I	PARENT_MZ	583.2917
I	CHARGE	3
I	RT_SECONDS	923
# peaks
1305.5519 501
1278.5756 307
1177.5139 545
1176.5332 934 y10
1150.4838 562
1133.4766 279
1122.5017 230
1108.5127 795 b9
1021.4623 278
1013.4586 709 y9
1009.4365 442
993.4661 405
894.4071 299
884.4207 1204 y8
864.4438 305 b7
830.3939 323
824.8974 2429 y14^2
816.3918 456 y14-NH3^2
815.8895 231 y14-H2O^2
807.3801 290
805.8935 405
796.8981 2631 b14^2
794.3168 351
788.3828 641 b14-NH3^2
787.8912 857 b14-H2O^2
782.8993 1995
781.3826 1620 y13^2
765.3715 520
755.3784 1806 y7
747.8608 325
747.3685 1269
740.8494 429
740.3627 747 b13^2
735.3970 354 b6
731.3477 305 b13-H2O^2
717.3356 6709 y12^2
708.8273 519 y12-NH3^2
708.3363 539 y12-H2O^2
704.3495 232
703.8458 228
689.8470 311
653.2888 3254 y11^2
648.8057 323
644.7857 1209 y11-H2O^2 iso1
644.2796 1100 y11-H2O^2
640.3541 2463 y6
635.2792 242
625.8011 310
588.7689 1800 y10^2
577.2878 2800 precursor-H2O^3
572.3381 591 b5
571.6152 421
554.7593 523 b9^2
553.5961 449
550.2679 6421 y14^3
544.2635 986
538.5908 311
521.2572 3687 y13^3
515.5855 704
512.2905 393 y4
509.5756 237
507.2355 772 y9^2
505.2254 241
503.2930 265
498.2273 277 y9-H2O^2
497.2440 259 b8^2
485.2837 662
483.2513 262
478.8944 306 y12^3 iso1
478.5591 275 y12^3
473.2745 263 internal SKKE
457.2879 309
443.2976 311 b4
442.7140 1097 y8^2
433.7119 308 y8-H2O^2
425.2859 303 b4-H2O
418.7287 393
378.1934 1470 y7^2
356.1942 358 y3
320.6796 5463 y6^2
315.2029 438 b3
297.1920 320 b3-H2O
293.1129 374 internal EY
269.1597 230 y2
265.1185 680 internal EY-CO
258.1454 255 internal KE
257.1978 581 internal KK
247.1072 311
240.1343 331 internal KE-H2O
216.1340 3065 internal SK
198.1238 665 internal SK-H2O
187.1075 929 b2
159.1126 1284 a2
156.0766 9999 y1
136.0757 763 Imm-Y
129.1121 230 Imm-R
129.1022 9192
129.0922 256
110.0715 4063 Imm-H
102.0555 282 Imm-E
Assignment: VSKKEYEEDGARSIH (prob. 80%) / VSKKEYEEDGSRAIH (prob. 20%)
Different peptides fit this precursor.
Observed mass: 1746.853 Da

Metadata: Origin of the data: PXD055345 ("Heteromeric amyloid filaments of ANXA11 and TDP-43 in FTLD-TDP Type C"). The sample was obtained from Homo sapiens. Experimental condition: material: prefrontal cortex, sarkosyl-insoluble filament extract; clinical group: FTLD-TDP type C; extract: sarkosyl-insoluble, chymotrypsin digest; fraction: 1. Peptides were generated by digestion with chymotrypsin. Run on Q Exactive Plus, fragmented with HCD.